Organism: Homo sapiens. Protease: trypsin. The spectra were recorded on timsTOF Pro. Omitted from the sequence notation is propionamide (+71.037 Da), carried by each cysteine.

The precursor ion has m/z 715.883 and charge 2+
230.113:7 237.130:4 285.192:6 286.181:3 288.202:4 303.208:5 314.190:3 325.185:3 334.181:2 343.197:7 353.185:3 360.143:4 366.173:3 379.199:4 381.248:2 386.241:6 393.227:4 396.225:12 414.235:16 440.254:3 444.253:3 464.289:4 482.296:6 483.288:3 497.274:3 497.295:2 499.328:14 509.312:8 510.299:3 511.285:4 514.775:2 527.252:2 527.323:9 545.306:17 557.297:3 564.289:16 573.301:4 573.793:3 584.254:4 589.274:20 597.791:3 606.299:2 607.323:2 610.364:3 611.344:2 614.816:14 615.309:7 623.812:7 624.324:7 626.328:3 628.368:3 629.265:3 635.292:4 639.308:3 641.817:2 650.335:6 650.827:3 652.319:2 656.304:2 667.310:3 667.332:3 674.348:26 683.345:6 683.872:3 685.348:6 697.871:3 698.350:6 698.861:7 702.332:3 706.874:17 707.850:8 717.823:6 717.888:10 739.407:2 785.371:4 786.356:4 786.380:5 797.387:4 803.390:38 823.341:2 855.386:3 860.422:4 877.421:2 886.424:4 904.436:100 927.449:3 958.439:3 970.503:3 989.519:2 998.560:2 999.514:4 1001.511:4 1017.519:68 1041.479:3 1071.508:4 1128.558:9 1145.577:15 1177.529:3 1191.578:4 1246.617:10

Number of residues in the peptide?
A total of 12 residues.

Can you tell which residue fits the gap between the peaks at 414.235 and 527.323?
That is a gap of 113.088, so it matches leucine or isoleucine (L/I) (residue mass 113.084).

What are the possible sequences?
  LATQLTEEEQIR 99%

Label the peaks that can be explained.
internal TQ 230.113
b(3) 286.181
y(2) 288.202
internal TQL-H2O 325.185
internal TQL 343.197
internal TEE 360.143
a(4) 386.241
b(4)-H2O 396.225
b(4) 414.235
b(5)-H2O 509.312
b(5)-NH3 510.299
b(5) 527.323
y(4) 545.306
y(9)-H2O++ 564.289
y(9)++ 573.301
b(6)-H2O 610.364
b(6)-NH3 611.344
y(10)-H2O++ 614.816
y(10)-NH3++ 615.309
y(10)++ 623.812
b(6) 628.368
y(11)-H2O++ 650.335
y(11)-NH3++ 650.827
y(5) 674.348
precursor-H2O++ 706.874
b(7)-H2O 739.407
y(6)-H2O 785.371
y(6)-NH3 786.356
y(6) 803.390
y(7)-H2O 886.424
y(7) 904.436
y(8)-H2O 999.514
y(8) 1017.519
y(9)-NH3 1128.558
y(9) 1145.577
y(10) 1246.617

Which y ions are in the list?
y2, y4, y5, y6, y7, y8, y9 and y10.

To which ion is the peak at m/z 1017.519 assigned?
m/z 1017.519 represents y(8), namely the last 8 residues (LTEEEQIR), charge 1+.